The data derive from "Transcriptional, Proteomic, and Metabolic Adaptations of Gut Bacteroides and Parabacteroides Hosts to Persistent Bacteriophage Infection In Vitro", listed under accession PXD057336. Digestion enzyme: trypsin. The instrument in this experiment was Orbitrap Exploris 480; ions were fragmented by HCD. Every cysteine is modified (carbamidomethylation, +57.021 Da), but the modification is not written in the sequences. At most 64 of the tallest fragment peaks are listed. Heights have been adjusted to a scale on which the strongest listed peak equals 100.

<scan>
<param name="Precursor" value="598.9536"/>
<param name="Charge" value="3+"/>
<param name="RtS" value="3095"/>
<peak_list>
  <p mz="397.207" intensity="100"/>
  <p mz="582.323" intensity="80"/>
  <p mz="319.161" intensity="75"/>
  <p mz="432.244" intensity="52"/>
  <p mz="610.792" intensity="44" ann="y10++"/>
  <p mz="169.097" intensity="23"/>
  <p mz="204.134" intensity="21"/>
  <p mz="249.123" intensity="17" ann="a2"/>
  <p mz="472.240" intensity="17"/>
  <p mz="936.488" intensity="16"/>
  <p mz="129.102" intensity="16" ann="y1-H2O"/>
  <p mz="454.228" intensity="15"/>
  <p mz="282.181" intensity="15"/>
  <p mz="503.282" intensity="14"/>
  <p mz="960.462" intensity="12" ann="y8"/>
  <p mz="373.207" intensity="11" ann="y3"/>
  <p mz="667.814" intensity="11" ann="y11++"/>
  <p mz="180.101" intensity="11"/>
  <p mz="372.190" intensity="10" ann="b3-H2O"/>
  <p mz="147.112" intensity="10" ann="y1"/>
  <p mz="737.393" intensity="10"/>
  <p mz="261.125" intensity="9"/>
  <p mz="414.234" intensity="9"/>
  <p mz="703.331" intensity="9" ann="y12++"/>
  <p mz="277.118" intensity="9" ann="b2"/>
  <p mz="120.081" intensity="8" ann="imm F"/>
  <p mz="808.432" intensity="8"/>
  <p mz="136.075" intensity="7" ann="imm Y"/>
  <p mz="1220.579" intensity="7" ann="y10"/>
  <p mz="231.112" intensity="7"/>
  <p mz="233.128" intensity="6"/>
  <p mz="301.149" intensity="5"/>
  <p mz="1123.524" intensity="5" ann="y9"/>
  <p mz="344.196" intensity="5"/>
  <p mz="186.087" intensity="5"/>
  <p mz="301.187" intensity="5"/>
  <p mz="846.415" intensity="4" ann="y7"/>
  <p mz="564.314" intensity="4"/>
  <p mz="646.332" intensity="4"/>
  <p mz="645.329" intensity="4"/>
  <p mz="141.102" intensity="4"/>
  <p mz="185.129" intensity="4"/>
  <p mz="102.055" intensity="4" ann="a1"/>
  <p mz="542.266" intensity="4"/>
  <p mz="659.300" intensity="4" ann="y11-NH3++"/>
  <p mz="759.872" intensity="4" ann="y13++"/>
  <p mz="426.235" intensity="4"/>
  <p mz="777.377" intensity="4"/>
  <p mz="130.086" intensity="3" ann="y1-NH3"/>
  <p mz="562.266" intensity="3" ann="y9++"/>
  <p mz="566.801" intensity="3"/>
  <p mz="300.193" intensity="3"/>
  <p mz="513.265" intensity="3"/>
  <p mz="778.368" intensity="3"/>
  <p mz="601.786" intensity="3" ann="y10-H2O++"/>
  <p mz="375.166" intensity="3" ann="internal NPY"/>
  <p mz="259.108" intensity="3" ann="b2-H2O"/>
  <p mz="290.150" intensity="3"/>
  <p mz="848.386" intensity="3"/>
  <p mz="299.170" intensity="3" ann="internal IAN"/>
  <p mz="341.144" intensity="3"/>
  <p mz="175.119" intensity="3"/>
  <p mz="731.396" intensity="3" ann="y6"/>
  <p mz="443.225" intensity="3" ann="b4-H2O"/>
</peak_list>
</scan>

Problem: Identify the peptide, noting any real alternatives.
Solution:
1. EFIANPYNDETKPEK [confident, 99%]

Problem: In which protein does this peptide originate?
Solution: Biopolymer transport protein ExbD/TolR (BILFYP9_00500, A0A6N2R9P6, Bacteroides intestinalis), residues 93 to 107; number of other genes with the same peptide: 2.

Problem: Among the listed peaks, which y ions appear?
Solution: y1, y3, y6, y7, y8, y9, y10, y11, y12 and y13.

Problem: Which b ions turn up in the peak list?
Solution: b2.